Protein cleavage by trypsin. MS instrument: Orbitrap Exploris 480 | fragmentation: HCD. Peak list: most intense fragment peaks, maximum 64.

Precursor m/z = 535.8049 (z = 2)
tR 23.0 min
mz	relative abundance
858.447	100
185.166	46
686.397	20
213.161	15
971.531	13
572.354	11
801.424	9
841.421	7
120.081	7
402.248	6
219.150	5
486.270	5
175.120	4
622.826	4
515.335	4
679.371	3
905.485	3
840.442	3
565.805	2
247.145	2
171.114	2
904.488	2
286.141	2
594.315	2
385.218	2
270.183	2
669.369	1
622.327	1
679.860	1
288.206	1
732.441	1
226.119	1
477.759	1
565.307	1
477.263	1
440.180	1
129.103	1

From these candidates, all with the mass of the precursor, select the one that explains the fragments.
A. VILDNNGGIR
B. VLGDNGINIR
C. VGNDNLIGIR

The answer is B, VLGDNGINIR.

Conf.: 99%
Fragment assignments:
y8 858.447
a2 185.166
y6 686.397
b2 213.161
y9 971.531
y5 572.354
y7 801.424
y8-NH3 841.421
y3 402.248
y9++ 486.270
y1 175.120
y4 515.335
y8-H2O 840.442
LG internal 171.114
LGD internal 286.141
y3-NH3 385.218
b3 270.183
y2 288.206
y9-NH3++ 477.759
y9-H2O++ 477.263